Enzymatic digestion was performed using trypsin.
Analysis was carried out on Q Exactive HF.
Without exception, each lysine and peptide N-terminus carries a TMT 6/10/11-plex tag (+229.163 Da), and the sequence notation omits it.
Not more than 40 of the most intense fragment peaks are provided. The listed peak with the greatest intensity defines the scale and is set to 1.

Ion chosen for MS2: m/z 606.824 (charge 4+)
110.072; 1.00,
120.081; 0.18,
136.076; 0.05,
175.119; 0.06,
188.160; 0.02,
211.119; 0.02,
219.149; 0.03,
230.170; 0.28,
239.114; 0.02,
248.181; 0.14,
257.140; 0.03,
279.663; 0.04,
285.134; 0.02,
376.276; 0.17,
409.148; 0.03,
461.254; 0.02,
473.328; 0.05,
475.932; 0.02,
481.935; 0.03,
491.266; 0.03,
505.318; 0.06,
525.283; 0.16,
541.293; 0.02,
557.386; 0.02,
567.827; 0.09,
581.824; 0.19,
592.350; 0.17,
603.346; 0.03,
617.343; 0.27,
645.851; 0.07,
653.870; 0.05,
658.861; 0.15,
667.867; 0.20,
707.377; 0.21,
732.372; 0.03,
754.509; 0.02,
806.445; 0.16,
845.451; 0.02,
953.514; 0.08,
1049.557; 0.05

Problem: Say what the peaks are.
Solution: y1 +K 376.28 | y2 +E 505.32 | y3 +S 592.35 | y4 +D 707.38 | y5 +V 806.45 | y6 +F 953.51 | b3^2 +GRD 279.66 | b6^2 +VYT 461.25 | b8 +AG 1049.56 | b8^2 525.28 | b9^2 +I 581.82 | b10^2 +A 617.34 | b11^2 +T 667.87 | b12^3 +H 491.27 | b3-NH3 541.29 | b11-H2O^2 658.86 | internal TH-CO 211.12 | internal TH 239.11 | internal HF-CO 257.14 | internal HF 285.13 | imm. H 110.07 | imm. F 120.08 | imm. Y 136.08 | whole tag 230.17

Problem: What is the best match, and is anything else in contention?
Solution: GRDVYTAGIATHFVDSEK
Confidence: confident